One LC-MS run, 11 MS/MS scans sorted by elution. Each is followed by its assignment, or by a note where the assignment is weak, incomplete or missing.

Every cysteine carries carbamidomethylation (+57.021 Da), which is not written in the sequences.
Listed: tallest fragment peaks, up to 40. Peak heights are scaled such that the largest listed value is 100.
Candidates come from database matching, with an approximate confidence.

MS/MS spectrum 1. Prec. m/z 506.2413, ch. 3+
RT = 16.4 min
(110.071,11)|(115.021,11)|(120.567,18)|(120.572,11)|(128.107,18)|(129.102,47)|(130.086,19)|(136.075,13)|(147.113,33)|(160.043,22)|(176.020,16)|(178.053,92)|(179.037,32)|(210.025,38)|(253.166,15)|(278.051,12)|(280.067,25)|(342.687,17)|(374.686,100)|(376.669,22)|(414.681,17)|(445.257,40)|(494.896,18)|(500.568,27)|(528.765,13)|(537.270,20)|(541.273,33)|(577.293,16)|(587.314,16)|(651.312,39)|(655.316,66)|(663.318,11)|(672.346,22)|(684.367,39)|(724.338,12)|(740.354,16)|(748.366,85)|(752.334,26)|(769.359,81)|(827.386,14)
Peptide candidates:
#1 (ac)-IRNDNNPNM(ox)SGVK: 45%
#2 something else: 55%
Ion assignments: 128.107: a1 | 129.102: y1-H2O | 130.086: y1-NH3 | 147.113: y1 | 342.687: y7-CH4SO²⁺ | 374.686: y7²⁺ | 376.669: b6-NH3²⁺ | 500.568: p-NH3³⁺ | 537.270: y5 | 541.273: b4 | 587.314: y6-CH4SO | 651.312: y6 | 655.316: b5 | 684.367: y7-CH4SO | 748.366: y7 | 752.334: b6-NH3 | 769.359: b6

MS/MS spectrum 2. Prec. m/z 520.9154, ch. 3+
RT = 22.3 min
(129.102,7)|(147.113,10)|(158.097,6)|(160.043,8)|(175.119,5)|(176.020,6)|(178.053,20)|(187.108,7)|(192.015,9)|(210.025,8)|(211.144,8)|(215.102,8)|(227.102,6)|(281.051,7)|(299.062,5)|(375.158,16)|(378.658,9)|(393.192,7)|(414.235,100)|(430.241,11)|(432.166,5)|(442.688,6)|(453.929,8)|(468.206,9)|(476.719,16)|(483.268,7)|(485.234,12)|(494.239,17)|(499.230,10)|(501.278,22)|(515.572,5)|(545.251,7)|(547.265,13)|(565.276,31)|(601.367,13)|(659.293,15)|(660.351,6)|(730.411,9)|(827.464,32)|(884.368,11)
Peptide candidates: no peptide assigned

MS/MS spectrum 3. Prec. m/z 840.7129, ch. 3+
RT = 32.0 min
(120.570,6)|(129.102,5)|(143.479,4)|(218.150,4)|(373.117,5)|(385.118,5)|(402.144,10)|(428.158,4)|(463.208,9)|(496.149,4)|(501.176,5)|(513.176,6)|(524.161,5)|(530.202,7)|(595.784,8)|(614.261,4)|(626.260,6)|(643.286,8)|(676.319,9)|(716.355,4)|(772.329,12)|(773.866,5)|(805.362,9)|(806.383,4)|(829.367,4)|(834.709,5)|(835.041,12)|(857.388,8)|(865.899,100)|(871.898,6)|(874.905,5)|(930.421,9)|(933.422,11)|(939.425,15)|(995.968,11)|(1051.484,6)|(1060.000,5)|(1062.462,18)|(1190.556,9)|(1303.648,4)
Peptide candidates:
#1 (fo)-QNMQLEW(ox)DQLKEQENVCQR: 90%
Ion assignments: 385.118: b3-NH3 | 402.144: b3 | 463.208: y3 | 513.176: b4-NH3 | 530.202: b4 | 595.784: y9²⁺ | 626.260: b5-NH3 | 643.286: b5 | 676.319: y5 | 716.355: y11²⁺ | 772.329: b6 | 773.866: y12²⁺ | 805.362: y6 | 834.709: p-H2O³⁺ | 835.041: p-NH3³⁺ | 865.899: y13-H2O²⁺ | 874.905: y13²⁺ | 930.421: y14-H2O²⁺ | 933.422: y7 | 939.425: y14²⁺ | 995.968: y15²⁺ | 1051.484: y16-NH3²⁺ | 1060.000: y16²⁺ | 1062.462: y8 | 1190.556: y9 | 1303.648: y10

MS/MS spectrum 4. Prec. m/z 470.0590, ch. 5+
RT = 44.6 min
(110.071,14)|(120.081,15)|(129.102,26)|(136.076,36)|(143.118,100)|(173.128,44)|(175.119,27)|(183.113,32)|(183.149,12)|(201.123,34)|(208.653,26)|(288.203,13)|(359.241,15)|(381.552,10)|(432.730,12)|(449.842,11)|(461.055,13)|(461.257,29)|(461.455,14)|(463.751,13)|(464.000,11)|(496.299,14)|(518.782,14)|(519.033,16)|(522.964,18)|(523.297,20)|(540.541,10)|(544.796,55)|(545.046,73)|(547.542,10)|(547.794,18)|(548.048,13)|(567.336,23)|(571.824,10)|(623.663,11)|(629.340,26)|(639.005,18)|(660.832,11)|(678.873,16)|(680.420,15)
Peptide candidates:
#1 LSQEHKPLVDYNK(glut)LAHALR: 20%
#2 LSQEHK(glut)PLVDYNKLAHALR: 15%
#3 something else: 65%
Positional isomers that this scan does not fully resolve.
Ion assignments (top candidate): 110.071: Imm-H | 136.076: Imm-Y | 173.128: a2 | 175.119: y1 | 183.113: b2-H2O | 201.123: b2 | 288.203: y2 | 359.241: y3 | 496.299: y4 | 567.336: y5 | 680.420: y6

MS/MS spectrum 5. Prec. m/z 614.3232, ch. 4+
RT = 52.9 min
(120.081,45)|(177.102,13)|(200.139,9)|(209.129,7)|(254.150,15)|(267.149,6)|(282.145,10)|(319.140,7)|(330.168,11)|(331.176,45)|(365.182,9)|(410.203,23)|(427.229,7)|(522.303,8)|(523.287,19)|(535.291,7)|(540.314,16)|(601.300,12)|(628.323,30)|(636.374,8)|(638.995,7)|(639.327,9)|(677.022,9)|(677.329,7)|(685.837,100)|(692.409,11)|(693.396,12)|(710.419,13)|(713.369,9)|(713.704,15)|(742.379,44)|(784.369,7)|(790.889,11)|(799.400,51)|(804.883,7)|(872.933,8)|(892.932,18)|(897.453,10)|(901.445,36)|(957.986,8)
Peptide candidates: unidentified

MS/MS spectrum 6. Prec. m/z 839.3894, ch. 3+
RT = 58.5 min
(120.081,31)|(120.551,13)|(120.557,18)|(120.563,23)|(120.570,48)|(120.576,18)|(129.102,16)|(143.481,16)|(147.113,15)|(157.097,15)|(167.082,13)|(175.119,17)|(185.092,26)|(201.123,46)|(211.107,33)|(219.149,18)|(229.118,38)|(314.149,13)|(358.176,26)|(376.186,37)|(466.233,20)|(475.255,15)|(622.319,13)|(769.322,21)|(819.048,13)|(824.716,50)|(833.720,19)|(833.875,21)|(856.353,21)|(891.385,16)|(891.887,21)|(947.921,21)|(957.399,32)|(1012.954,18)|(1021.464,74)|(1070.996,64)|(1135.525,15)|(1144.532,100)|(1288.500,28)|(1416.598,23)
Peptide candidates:
#1 (+26)-TTFVFLDHLKDTDTSGMDSTMK: 80%
#2 something else: 20%
Ion assignments: 120.081: Imm-F | 129.102: y1-H2O | 147.113: y1 | 201.123: a2 | 211.107: b2-H2O | 229.118: b2 | 358.176: b3-H2O | 376.186: b3 | 466.233: y4 | 475.255: b4 | 622.319: b5 | 769.322: y7 | 833.720: p-NH3³⁺ | 833.875: y15²⁺ | 856.353: y8 | 891.385: y16²⁺ | 891.887: y16²⁺ iso1 | 947.921: y17²⁺ | 957.399: y9 | 1012.954: y18-NH3²⁺ | 1021.464: y18²⁺ | 1070.996: y19²⁺ | 1135.525: y20-H2O²⁺ | 1144.532: y20²⁺ | 1288.500: y12 | 1416.598: y13

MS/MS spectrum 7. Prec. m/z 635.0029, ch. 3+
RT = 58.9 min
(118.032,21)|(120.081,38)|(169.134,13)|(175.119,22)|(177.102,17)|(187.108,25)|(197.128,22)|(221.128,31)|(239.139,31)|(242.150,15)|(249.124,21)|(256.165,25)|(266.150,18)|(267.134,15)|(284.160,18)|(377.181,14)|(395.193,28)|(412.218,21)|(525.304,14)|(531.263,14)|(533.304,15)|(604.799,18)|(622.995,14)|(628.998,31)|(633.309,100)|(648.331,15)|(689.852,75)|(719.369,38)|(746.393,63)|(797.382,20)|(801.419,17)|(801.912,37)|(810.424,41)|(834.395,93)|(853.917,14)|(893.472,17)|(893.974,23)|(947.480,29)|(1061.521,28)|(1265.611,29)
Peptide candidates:
#1 (ac)-QLQLLGFNIDADTEKR: 55%
#2 something else: 45%
Ion assignments: 120.081: Imm-F | 175.119: y1 | 242.150: int LQ | 256.165: a2 | 266.150: b2-H2O | 267.134: b2-NH3 | 284.160: b2 | 395.193: b3-NH3 | 412.218: b3 | 525.304: b4 | 531.263: y9²⁺ | 533.304: y4 | 604.799: y10²⁺ | 628.998: p-H2O³⁺ | 633.309: y11²⁺ | 648.331: y5 | 689.852: y12²⁺ | 719.369: y6 | 746.393: y13²⁺ | 801.419: y14-H2O²⁺ | 801.912: y14-NH3²⁺ | 810.424: y14²⁺ | 834.395: y7 | 947.480: y8 | 1061.521: y9 | 1265.611: y11

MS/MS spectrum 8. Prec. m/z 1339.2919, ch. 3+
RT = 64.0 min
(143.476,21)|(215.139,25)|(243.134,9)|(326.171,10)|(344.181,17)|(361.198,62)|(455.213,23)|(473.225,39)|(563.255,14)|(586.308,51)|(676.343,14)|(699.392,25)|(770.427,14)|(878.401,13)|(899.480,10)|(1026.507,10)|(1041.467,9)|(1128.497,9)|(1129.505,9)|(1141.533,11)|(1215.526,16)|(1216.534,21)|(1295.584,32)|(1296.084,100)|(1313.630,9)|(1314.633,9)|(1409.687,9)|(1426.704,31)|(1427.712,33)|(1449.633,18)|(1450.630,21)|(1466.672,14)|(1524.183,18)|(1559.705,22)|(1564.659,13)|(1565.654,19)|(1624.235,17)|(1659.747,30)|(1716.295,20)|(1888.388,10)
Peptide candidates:
#1 (ac)-SITEIIAEADNNIPSEQIDKDIDSFSSYSDISDWR: 90%
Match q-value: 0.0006
Ion assignments: 215.139: a2 | 243.134: b2 | 326.171: b3-H2O | 344.181: b3 | 361.198: y2 | 455.213: b4-H2O | 473.225: b4 | 563.255: y4 | 586.308: b5 | 676.343: y5 | 699.392: b6 | 770.427: b7 | 878.401: y7 | 899.480: b8 | 1041.467: y8 | 1128.497: y9 | 1129.505: y9 iso1 | 1215.526: y10 | 1216.534: y10 iso1 | 1295.584: y22²⁺ | 1313.630: b12 | 1314.633: b12 iso1 | 1409.687: b13-NH3 | 1426.704: b13 | 1427.712: b13 iso1 | 1449.633: y12 | 1450.630: y12 iso1 | 1564.659: y13 | 1565.654: y13 iso1

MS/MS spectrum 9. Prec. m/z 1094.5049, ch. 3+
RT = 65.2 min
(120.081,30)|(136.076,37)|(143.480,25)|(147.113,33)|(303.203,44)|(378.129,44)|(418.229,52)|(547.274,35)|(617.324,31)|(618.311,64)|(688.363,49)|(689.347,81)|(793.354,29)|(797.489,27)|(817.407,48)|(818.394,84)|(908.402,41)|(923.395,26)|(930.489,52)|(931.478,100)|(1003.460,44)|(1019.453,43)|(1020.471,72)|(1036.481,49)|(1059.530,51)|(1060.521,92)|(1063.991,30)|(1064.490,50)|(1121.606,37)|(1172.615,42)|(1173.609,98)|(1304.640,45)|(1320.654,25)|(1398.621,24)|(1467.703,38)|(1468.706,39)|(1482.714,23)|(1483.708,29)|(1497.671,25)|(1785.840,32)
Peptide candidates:
#1 QYM(ox)EQLNIFDDVSSGAYMLELEAAEN(deam)GVK: 95%
Ion assignments: 120.081: Imm-F | 136.076: Imm-Y | 147.113: y1 | 303.203: y3 | 378.129: int FDD | 418.229: y4 | 547.274: y5 | 618.311: y6 | 689.347: y7 | 818.394: y8 | 923.395: b7 | 931.478: y9 | 1019.453: b8-NH3 | 1036.481: b8 | 1060.521: y10 | 1173.609: y11 | 1304.640: y12 | 1467.703: y13 | 1468.706: y13 iso1

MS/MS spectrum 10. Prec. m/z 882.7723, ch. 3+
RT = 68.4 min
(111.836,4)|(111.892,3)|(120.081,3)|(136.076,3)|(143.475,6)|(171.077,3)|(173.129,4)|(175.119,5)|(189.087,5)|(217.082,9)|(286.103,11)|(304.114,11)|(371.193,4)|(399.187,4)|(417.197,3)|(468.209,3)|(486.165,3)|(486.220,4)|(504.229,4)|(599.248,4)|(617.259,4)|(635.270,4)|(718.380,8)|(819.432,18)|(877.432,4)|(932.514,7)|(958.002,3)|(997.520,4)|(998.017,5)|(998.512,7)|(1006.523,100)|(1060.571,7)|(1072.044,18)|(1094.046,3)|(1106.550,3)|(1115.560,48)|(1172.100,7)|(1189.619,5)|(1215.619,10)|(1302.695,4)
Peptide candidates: unknown

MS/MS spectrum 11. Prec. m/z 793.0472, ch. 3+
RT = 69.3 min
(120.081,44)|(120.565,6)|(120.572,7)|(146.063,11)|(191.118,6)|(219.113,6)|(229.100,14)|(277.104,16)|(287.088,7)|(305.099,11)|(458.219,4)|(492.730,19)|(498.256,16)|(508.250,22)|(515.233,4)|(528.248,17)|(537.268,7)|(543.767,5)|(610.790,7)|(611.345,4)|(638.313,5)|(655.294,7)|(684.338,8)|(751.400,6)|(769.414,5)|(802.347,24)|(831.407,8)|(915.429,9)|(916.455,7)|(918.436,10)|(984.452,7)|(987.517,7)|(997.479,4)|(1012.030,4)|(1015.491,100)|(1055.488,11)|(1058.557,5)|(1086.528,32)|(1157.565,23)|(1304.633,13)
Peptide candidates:
#1 (ac)-MMPLSAEISAFAAPSFFSAMTK: 75%
#2 something else: 25%
Ion assignments: 120.081: Imm-F | 146.063: a1 | 191.118: int AF-CO | 219.113: int AF | 229.100: int MP | 277.104: a2 | 287.088: b2-H2O | 305.099: b2 | 498.256: int PLSAE | 508.250: y9²⁺ | 515.233: b4 | 537.268: y5 | 543.767: y10²⁺ | 655.294: b6-H2O | 684.338: y6 | 802.347: b7 | 831.407: y7 | 915.429: b8 | 918.436: y8 | 984.452: b9-H2O | 997.479: y9-H2O | 1015.491: y9 | 1055.488: b10-H2O | 1086.528: y10 | 1157.565: y11 | 1304.633: y12

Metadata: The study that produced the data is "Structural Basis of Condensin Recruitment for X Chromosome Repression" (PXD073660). The sample was taken from Caenorhabditis elegans. The study asks how the C. elegans dosage compensation condensin IDC is recruited to the X chromosomes and identifies SDC-3 as an adaptor binding the DPY-27 elbow. Purified recombinant condensin IDC subcomplexes and SDC-3 fragments were cross-linked with BS3 and analysed by cross-linking mass spectrometry to support cryo-EM structural modelling. Conditions of this sample: treatment: BS3 cross-linking; dose: 0.5 mM BS3; extract: in-gel trypsin digest of cross-linked bands. Protease: trypsin. Instrument used: Orbitrap Ascend.